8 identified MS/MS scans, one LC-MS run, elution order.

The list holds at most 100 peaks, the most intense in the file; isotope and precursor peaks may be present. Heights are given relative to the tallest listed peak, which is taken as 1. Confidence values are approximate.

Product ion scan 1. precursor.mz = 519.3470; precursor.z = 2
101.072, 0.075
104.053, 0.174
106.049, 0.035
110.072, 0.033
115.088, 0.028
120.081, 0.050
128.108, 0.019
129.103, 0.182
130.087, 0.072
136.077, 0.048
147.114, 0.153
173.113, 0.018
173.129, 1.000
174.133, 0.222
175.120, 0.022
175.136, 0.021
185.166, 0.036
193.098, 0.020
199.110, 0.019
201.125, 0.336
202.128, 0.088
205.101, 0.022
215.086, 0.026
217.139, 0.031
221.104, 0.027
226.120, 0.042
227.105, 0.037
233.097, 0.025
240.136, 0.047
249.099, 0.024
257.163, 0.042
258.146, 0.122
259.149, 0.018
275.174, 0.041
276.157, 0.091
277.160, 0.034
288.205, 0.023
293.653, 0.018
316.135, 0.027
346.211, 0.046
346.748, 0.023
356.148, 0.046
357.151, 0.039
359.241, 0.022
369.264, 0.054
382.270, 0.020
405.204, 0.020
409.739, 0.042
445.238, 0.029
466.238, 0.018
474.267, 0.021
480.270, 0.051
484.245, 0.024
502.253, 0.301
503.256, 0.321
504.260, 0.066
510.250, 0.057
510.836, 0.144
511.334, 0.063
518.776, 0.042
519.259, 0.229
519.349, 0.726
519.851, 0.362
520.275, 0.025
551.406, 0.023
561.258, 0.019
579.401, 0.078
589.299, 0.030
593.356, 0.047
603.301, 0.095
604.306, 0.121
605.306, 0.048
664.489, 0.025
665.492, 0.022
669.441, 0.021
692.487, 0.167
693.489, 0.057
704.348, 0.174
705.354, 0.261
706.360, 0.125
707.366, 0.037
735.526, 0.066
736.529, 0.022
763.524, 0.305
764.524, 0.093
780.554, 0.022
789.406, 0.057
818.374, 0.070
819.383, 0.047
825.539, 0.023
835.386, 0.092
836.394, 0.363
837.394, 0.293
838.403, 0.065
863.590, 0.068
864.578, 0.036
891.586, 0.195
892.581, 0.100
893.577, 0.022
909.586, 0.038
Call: VIRPILAQK
Match confidence: 99%
Identified fragments: {"101.072": "imm. Q", "129.103": "y(1)-H2O", "130.087": "y(1)-NH3", "147.114": "y(1)", "185.166": "a(2)", "257.163": "y(2)-H2O", "258.146": "y(2)-NH3", "259.149": "y(2)-NH3 M+1", "275.174": "y(2)", "346.211": "y(3)", "346.748": "b(6)^2+", "369.264": "b(3)", "382.270": "b(7)^2+", "510.836": "parent-NH3^2+", "511.334": "parent-NH3^2+ M+1", "519.349": "parent^2+", "519.851": "parent^2+ M+1", "551.406": "a(5)", "579.401": "b(5)", "664.489": "a(6)", "665.492": "a(6) M+1", "669.441": "y(6)", "692.487": "b(6)", "693.489": "b(6) M+1", "735.526": "a(7)", "736.529": "a(7) M+1", "763.524": "b(7)", "764.524": "b(7) M+1", "825.539": "y(7)", "863.590": "a(8)", "891.586": "b(8)"}

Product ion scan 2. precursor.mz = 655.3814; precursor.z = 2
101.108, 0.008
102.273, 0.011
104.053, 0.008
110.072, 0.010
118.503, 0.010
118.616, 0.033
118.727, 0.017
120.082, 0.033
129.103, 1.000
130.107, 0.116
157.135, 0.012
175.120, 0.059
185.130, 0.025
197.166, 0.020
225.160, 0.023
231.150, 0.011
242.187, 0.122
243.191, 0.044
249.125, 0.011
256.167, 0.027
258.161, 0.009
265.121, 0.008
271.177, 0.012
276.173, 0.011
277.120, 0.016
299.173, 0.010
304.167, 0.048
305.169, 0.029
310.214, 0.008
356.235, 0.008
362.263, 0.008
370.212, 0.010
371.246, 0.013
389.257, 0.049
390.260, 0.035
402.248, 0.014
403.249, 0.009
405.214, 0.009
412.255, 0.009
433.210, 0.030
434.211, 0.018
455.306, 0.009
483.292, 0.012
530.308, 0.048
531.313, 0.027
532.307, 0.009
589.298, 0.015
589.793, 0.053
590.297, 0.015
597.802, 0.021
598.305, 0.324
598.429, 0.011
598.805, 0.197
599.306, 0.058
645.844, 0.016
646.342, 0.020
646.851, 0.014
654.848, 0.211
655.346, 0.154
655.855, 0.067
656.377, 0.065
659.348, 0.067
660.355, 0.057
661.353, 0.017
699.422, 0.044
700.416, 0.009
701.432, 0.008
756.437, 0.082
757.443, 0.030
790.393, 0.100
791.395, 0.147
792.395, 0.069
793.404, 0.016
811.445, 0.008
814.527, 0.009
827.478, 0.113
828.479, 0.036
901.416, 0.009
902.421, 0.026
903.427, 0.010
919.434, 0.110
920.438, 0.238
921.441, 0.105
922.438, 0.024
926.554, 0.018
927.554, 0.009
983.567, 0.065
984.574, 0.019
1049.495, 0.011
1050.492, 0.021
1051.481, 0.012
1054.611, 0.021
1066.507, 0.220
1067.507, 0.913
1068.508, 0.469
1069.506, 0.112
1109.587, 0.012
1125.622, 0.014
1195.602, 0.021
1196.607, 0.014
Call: LAAAGVAGPGSLAVR
Match confidence: 90%
Identified fragments: {"157.135": "a(2)", "175.120": "y(1)", "185.130": "b(2)", "256.167": "b(3)", "370.212": "y(8)-NH3^2+", "483.292": "b(6)", "699.422": "y(7)", "756.437": "y(8)", "757.443": "y(8) M+1", "827.478": "y(9)", "828.479": "y(9) M+1", "926.554": "y(10)", "927.554": "y(10) M+1", "983.567": "y(11)", "984.574": "y(11) M+1", "1054.611": "y(12)", "1125.622": "y(13)"}
Likely interfering peptide: IKFEMEQNLR, charge 2, m/z 654.35; its peaks: b(2) 242.187, b(3) 389.257, y(3) 402.248, y(4) 530.308, y(5) 659.348, y(6) 790.393, y(7) 919.434, y(8) 1066.507

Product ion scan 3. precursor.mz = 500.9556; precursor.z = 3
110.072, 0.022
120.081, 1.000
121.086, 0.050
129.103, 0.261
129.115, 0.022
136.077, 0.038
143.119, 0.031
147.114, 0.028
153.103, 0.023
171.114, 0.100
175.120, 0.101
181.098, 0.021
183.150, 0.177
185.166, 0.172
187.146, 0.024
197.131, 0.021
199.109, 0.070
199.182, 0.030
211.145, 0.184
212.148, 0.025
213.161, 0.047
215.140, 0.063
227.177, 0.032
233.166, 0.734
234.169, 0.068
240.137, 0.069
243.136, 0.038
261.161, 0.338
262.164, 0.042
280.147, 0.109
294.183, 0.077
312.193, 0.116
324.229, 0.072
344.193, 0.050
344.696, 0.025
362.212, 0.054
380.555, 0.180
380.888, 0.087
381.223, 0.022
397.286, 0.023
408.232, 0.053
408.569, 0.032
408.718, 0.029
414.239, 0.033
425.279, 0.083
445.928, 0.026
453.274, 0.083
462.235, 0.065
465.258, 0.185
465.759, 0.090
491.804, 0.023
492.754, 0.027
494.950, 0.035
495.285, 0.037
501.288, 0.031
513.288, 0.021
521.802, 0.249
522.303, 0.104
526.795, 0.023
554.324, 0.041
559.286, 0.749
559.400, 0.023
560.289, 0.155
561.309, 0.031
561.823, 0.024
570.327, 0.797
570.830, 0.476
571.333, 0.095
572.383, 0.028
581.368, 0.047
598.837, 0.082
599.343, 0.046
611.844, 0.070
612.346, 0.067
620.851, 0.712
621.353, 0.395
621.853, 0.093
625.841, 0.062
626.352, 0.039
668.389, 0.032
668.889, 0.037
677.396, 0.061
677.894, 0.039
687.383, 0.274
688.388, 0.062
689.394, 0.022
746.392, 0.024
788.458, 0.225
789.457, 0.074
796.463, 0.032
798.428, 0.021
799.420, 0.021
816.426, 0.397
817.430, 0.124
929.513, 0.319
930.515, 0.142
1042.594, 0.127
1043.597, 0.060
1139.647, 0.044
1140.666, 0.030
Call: FLTPLLEKPSAER
Match confidence: 99%
Identified fragments: {"120.081": "imm. F", "121.086": "imm. F M+1", "129.115": "imm. R", "171.114": "int(TP-CO)", "175.120": "y(1)", "181.098": "int(TP-H2O)", "183.150": "int(PL-CO)", "187.146": "int(LT-CO)", "197.131": "int(LT-H2O)", "199.109": "int(TP)", "199.182": "int(LL-CO)", "211.145": "int(PL)", "212.148": "int(PL) M+1", "215.140": "int(LT)", "227.177": "int(LL)", "233.166": "a(2)", "234.169": "a(2) M+1", "243.136": "int(LE)", "261.161": "b(2)", "262.164": "b(2) M+1", "280.147": "y(5)^2+", "294.183": "int(LTP-H2O)", "312.193": "int(LTP)", "324.229": "int(PLL)", "344.193": "y(6)^2+", "344.696": "y(6)^2+ M+1", "362.212": "b(3)", "380.555": "y(10)^3+", "380.888": "y(10)^3+ M+1", "381.223": "y(10)^3+ M+2", "408.718": "y(7)^2+", "414.239": "y(11)^3+", "425.279": "int(LTPL)", "453.274": "int(PLLE)", "462.235": "y(4)", "465.258": "y(8)^2+", "465.759": "y(8)^2+ M+1", "494.950": "parent-H2O^3+", "495.285": "parent-NH3^3+", "513.288": "y(9)-NH3^2+", "521.802": "y(9)^2+", "522.303": "y(9)^2+ M+1", "559.286": "y(5)", "560.289": "y(5) M+1", "570.327": "y(10)^2+", "570.830": "y(10)^2+ M+1", "571.333": "y(10)^2+ M+2", "581.368": "int(PLLEK)", "611.844": "y(11)-H2O^2+", "612.346": "y(11)-H2O^2+ M+1", "620.851": "y(11)^2+", "621.353": "y(11)^2+ M+1", "621.853": "y(11)^2+ M+2", "668.389": "y(12)-H2O^2+", "668.889": "y(12)-H2O^2+ M+1", "677.396": "y(12)^2+", "677.894": "y(12)^2+ M+1", "687.383": "y(6)", "688.388": "y(6) M+1", "689.394": "y(6) M+2", "796.463": "b(7)-H2O", "816.426": "y(7)", "817.430": "y(7) M+1", "929.513": "y(8)", "930.515": "y(8) M+1", "1042.594": "y(9)", "1043.597": "y(9) M+1", "1139.647": "y(10)"}

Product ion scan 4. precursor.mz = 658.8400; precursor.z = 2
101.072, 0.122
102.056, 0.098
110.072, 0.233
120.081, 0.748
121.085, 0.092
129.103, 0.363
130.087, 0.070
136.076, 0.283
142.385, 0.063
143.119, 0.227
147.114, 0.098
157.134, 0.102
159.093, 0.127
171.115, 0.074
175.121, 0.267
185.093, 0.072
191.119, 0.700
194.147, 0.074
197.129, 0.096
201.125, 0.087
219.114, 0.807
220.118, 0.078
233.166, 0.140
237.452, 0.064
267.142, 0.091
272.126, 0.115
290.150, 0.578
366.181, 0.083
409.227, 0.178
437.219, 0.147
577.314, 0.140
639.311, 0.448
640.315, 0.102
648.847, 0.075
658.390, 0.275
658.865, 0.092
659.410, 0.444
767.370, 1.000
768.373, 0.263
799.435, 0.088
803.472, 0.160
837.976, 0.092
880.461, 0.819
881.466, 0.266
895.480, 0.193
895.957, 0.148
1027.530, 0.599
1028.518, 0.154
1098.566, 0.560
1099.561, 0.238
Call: AFAFIQSETFR
Match confidence: 99%
Identified fragments: {"101.072": "imm. Q", "102.056": "imm. E", "120.081": "imm. F", "121.085": "imm. F M+1", "175.121": "y(1)", "191.119": "a(2)", "219.114": "b(2)", "220.118": "b(2) M+1", "290.150": "b(3)", "366.181": "int(FAF)", "409.227": "a(4)", "437.219": "b(4)", "639.311": "y(5)", "640.315": "y(5) M+1", "767.370": "y(6)", "768.373": "y(6) M+1", "880.461": "y(7)", "881.466": "y(7) M+1", "1027.530": "y(8)", "1098.566": "y(9)", "1099.561": "y(9) M+1"}

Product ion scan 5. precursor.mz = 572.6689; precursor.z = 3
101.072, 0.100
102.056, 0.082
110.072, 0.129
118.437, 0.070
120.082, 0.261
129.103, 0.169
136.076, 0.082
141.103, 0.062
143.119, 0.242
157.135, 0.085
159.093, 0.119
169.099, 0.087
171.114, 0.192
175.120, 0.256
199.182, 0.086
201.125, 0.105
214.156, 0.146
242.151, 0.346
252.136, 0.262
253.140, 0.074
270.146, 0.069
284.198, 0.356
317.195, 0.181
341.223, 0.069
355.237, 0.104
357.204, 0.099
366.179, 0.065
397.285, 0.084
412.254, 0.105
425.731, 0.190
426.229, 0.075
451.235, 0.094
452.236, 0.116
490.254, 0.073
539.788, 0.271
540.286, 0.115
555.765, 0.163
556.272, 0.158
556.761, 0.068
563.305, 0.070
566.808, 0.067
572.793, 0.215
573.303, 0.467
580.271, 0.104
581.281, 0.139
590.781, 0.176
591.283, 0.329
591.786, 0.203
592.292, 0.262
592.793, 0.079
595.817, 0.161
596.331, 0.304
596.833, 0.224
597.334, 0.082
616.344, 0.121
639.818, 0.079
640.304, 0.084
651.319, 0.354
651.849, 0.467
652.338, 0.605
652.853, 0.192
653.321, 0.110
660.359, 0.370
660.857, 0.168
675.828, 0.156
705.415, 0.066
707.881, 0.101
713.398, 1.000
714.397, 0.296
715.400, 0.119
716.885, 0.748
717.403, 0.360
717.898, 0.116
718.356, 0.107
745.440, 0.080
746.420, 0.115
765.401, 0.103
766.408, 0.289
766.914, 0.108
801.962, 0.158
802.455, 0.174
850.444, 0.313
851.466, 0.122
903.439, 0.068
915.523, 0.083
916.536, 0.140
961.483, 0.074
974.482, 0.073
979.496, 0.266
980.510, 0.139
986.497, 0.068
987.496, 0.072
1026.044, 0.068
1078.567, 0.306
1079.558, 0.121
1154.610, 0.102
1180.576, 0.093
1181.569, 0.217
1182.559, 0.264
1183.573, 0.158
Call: LGIIQIVEHPALDAAR
Match confidence: 99%
Identified fragments: {"101.072": "imm. Q", "102.056": "imm. E", "110.072": "imm. H", "141.103": "int(PA-CO)", "143.119": "a(2)", "169.099": "int(PA)", "171.114": "b(2)", "175.120": "y(1)", "214.156": "int(IQ-CO)", "242.151": "int(IQ)", "284.198": "b(3)", "317.195": "y(3)", "341.223": "int(QIV)", "355.237": "int(IIQ)", "357.204": "y(7)^2+", "366.179": "int(VEH)", "397.285": "b(4)", "412.254": "int(GIIQ)", "425.731": "y(8)^2+", "426.229": "y(8)^2+ M+1", "490.254": "y(9)^2+", "539.788": "y(10)^2+", "540.286": "y(10)^2+ M+1", "596.331": "y(11)^2+", "596.833": "y(11)^2+ M+1", "597.334": "y(11)^2+ M+2", "616.344": "y(6)", "651.849": "y(12)-NH3^2+", "660.359": "y(12)^2+", "660.857": "y(12)^2+ M+1", "713.398": "y(7)", "714.397": "y(7) M+1", "715.400": "y(7) M+2", "801.962": "y(15)^2+", "850.444": "y(8)", "961.483": "y(9)-H2O", "979.496": "y(9)", "1078.567": "y(10)"}

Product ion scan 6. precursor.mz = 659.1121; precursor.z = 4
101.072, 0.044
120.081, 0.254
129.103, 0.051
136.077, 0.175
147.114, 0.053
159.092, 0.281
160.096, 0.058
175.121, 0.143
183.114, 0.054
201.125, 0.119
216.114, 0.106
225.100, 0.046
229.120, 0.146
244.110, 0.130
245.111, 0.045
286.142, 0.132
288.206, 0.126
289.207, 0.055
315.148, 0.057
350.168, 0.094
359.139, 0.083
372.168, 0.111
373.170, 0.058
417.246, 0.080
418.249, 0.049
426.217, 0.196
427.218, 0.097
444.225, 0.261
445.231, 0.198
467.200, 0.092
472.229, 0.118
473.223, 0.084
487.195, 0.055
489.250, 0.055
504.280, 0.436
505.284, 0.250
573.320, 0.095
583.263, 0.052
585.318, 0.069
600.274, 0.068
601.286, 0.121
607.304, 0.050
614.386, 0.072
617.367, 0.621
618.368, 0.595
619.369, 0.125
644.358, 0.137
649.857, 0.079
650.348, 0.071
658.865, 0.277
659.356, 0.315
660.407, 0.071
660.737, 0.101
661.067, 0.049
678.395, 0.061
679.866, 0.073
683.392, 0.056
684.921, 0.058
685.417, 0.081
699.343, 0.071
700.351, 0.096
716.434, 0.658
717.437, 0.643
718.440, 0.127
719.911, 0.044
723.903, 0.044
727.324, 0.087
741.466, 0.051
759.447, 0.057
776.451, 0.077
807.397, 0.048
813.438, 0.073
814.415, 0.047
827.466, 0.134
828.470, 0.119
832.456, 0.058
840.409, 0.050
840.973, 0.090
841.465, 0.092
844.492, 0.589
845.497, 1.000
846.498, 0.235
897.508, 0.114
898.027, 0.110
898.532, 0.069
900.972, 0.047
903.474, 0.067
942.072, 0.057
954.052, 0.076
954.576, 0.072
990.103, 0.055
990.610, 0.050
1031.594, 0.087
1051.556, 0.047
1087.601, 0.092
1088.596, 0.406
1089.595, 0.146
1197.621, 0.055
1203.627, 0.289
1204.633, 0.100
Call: SHQNPYIIELYEKFLGKPLSEK
Match confidence: 90%
Identified fragments: {"101.072": "imm. Q", "120.081": "imm. F", "129.103": "y(1)-H2O", "136.077": "imm. Y", "147.114": "y(1)", "225.100": "b(2)", "467.200": "b(4)", "573.320": "y(5)", "719.911": "y(12)^2+", "727.324": "b(6)", "776.451": "y(13)^2+", "832.456": "y(14)-NH3^2+", "840.409": "b(7)", "840.973": "y(14)^2+", "897.508": "y(15)^2+", "954.052": "y(16)^2+"}
Likely interfering peptide: LDGWQVLSEIR, charge 2, m/z 658.36; its peaks: y(1) 175.121, b(2) 229.120, b(3) 286.142, y(2) 288.206, y(3) 417.246, y(4) 504.280, y(5) 617.367, y(6) 716.434, y(7) 844.492

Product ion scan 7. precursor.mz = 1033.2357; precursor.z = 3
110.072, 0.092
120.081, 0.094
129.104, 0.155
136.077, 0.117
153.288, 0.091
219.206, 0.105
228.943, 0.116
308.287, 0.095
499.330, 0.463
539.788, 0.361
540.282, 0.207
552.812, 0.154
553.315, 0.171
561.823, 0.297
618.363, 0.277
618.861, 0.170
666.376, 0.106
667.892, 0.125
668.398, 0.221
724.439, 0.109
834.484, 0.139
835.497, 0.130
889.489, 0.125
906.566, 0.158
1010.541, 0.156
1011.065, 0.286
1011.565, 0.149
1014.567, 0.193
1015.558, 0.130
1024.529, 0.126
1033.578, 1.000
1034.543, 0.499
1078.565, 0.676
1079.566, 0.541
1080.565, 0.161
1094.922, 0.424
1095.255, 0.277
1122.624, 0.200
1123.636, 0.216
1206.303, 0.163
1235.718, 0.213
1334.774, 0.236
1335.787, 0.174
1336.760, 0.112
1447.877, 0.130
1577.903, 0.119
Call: ARPIVANLASEIVIETDNLPM(+15.99)ATYPAAIK
Match confidence: 90%
Identified fragments: {"129.104": "y(1)-H2O", "136.077": "imm. Y", "499.330": "y(5)", "539.788": "y(10)^2+", "552.812": "b(11)-H2O^2+", "553.315": "b(11)-NH3^2+", "561.823": "b(11)^2+", "618.363": "b(12)^2+", "618.861": "b(12)^2+ M+1", "667.892": "b(13)^2+", "724.439": "b(14)^2+", "834.484": "y(8)", "906.566": "b(9)", "1010.541": "b(19)^2+", "1014.567": "y(10)-CH4SO", "1078.565": "y(10)", "1079.566": "y(10) M+1", "1080.565": "y(10) M+2", "1122.624": "b(11)", "1123.636": "b(11) M+1", "1235.718": "b(12)", "1334.774": "b(13)", "1335.787": "b(13) M+1", "1447.877": "b(14)"}

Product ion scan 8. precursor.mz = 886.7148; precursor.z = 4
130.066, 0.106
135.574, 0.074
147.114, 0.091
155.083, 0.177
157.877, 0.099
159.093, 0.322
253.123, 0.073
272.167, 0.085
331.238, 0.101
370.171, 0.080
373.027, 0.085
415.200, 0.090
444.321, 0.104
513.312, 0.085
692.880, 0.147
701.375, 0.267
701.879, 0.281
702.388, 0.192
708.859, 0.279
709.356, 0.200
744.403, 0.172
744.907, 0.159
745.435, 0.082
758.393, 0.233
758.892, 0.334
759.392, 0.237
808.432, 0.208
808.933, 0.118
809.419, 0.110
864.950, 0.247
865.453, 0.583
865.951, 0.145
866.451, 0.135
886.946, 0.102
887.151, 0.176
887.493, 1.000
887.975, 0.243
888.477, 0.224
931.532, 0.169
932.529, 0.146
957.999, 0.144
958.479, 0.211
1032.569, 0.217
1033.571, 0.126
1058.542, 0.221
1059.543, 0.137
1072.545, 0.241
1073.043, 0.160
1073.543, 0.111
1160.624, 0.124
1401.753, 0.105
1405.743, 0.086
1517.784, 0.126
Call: TAVIDHHLGNPGFGVVNWIDPGSGATGEMVALLAK
Match confidence: 90%
Identified fragments: {"147.114": "y(1)", "155.083": "b(2)-H2O", "159.093": "imm. W", "331.238": "y(3)", "415.200": "int(WID)", "444.321": "y(4)", "701.375": "y(15)^2+", "701.879": "y(15)^2+ M+1", "708.859": "b(14)^2+", "709.356": "b(14)^2+ M+1", "758.393": "b(15)^2+", "758.892": "y(16)^2+", "759.392": "y(16)^2+ M+1", "864.950": "b(17)^2+", "931.532": "y(9)", "932.529": "y(9) M+1", "957.999": "b(18)^2+", "1032.569": "y(10)", "1033.571": "y(10) M+1", "1058.542": "b(10)", "1059.543": "b(10) M+1", "1401.753": "y(15)"}

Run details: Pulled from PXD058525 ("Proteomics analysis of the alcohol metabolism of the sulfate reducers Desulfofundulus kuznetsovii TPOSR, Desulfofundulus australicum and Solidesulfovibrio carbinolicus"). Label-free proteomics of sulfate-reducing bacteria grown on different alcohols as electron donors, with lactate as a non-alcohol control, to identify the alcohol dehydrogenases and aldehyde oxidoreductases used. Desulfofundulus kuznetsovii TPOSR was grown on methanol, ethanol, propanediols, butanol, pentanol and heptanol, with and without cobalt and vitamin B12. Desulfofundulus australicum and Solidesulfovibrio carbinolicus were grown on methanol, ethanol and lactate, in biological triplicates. The sample: material: cells; genotype: wild type; treatment: electron donor: methanol; dose: 20 mM; medium: sulfate basal medium with cobalt and vitamin B12; time: mid-exponential phase. Digestion was done with trypsin. Instrument used: Orbitrap Exploris 480. Fragmentation used: HCD.